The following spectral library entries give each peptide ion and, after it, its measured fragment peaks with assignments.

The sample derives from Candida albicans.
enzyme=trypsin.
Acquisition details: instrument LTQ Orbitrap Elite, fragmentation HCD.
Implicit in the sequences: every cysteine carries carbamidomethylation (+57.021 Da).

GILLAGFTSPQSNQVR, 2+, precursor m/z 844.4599
101.072 256 imm(Q)
102.056 304
110.072 228
119.082 223
120.082 439 imm(F)
129.103 451
130.087 232
136.077 473
143.119 345 a2
147.114 519
171.114 504 b2
175.120 340 y1
185.093 348 internal-SP
195.077 114
199.109 122
199.182 165 internal-IL-28
201.124 281
212.105 129
213.088 384
226.120 122 internal-PQ
227.104 132
227.177 151 internal-IL
228.135 183 internal-QV
229.118 126
230.115 247
239.176 175
242.151 275 internal-LAG
244.093 128
246.183 191
249.160 131
275.173 136
284.198 980 b3
310.215 119
327.241 137
330.184 148
341.147 161
342.131 230
348.139 221
355.236 279 internal-LLAG
397.283 132 b4
401.219 133
412.185 141
412.260 126
611.352 137
674.863 270
708.436 168
770.890 355
827.440 217
828.436 771 y7
830.461 114
846.463 271
915.475 586 y8
962.446 145
1016.519 620 y9
1018.506 126
1033.482 234
1146.561 190 y10-17
1163.582 276 y10
1203.597 117
1220.609 999 y11
1231.628 128
1291.649 714 y12
1348.720 283
1404.730 139 y13
Probability: 90%

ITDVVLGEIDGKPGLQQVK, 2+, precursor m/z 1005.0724
101.072 84 imm(Q)
110.072 397
120.082 145
129.103 224 y1-18
136.077 96
147.113 134 y1
173.130 170
175.120 185
187.109 139 internal-DV-28
201.124 135
215.104 93 internal-DV
215.140 147 b2
217.083 85 internal-TD
300.158 88 internal-LGE
312.157 221 b3-18
314.173 146 internal-DVV
316.152 315 internal-TDV
327.167 84
330.167 684 b3
342.133 82
368.123 85
401.241 339 a4
415.223 374 internal-TDVV
429.237 603 b4
483.284 88
500.311 112 a5
528.311 344 b5
542.325 82
623.359 100 internal-PGLQQV
661.333 286
669.289 112
697.278 189
741.423 110 y14^2
769.461 999 y7
774.415 88
786.401 200
790.959 82 y15^2
827.454 81 b8
873.478 87 b17-18^2
954.580 382 y9
988.509 153
995.510 131
1007.530 510
1053.482 120
1054.494 156
1069.607 279 y10
1101.609 154
1123.568 90
1159.048 82
1182.695 158 y11
1257.680 82
1277.675 107
1278.696 182
1311.715 87
1312.738 86
1368.760 589 y13
1391.771 112
1399.670 142
1464.817 86 y14-17
1481.843 345 y14
1528.704 93
1563.854 98
1571.801 451
1580.891 134
Probability: 99%

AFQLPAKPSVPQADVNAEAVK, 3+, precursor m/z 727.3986
101.072 999 imm(Q)
115.088 174
120.082 481 imm(F)
129.103 837 y1-18
130.087 113 y1-17
141.103 84 internal-PA-28
147.113 206 y1
169.098 115 internal-PA
185.093 60 internal-PS
191.119 579 a2
197.130 94 internal-VP
198.125 122 internal-PQ-28
200.141 222 internal-AK
214.156 167 internal-QL-28
219.114 390 b2
226.120 392 internal-PQ
236.141 67
240.136 83
242.151 98 internal-QL
246.183 92 y2
258.146 124
266.152 99 internal-PSV-18
276.136 129 internal-FQ
284.162 140 internal-PSV
297.157 129 internal-PQA
297.193 555 internal-PAK
317.219 135 y3
343.236 74
347.173 863 b3
367.237 65
371.230 64
412.186 122 internal-PQAD
412.260 70 internal-KPSV
446.263 60 y4
460.259 143 b4
481.281 95 internal-PAKPS
513.770 71 y10-18^2
517.302 75 y5
552.352 71
562.340 117
562.786 124 y11-17^2
571.299 548 y11^2
580.349 599 internal-PAKPSV
600.265 60
631.346 168 y6
693.433 104
720.863 57
730.412 153 y7
746.344 209
777.426 78
830.464 64
845.440 170 y8
859.436 86
860.972 241 y17^2
916.478 404 y9
918.005 59
973.476 168
974.462 77
1027.510 71 y10-17
1039.599 166 b10
1044.538 120 y10
1086.560 92
1141.590 572 y11
1424.746 296 y14
Probability: 99%